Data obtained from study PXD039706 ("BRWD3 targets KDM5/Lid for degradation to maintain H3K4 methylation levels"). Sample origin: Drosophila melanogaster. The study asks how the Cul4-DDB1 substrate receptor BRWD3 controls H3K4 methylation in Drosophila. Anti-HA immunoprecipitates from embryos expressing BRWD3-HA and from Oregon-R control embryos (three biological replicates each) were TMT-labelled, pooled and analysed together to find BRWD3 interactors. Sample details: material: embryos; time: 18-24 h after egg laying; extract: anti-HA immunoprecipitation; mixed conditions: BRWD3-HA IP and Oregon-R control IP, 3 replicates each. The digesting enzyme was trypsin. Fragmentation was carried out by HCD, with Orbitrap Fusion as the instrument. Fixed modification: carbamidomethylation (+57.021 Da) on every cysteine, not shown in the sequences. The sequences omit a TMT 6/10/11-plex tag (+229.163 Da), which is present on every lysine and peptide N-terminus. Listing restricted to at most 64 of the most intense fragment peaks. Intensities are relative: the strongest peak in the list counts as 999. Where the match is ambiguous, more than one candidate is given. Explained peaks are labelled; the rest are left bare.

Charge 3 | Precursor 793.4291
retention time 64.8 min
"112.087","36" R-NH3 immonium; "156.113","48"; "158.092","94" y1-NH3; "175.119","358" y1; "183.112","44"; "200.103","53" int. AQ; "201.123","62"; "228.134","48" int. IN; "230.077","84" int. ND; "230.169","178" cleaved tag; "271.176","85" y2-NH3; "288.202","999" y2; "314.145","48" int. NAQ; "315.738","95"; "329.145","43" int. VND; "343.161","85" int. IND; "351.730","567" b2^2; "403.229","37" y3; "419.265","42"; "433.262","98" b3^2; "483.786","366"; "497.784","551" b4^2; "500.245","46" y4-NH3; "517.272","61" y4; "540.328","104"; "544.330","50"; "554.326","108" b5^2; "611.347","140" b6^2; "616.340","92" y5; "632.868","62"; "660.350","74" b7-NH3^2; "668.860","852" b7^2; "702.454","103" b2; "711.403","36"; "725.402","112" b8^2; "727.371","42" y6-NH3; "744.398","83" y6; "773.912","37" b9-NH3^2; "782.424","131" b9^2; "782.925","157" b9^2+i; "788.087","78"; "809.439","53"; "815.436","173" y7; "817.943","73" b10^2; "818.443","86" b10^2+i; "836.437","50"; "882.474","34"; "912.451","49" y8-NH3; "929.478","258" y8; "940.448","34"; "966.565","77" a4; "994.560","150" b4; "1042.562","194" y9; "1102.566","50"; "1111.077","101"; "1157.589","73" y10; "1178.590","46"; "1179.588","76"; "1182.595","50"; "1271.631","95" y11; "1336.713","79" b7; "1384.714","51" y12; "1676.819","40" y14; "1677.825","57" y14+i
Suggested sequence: KDYEINDLNAQVNDLR [99%]
Chemical formula: C97[13C]8H170N26[15N]2O34
Calculated monoisotopic mass: 2377.2643 Da
Precursor mass error: +0.5 ppm
Protein match: Troponin I (wupA-RB, E4NKJ4)
Residues: 120-135
Residues the ladder does not order: K1-D2